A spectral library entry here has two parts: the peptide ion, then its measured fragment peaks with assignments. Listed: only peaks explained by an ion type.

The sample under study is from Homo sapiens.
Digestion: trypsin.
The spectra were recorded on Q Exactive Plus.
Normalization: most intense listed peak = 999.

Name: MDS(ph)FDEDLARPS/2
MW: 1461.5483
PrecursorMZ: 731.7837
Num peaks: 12
120.081 724 Imm-F
185.093 97 y2-H2O
203.103 668 y2
219.080 188 a2
247.073 207 b2
316.095 221 b3-H3PO4
359.202 193 y3
430.240 583 y4
543.325 576 y5
658.351 562 y6
787.397 553 y7
902.424 999 y8
Posterior probability: 0.99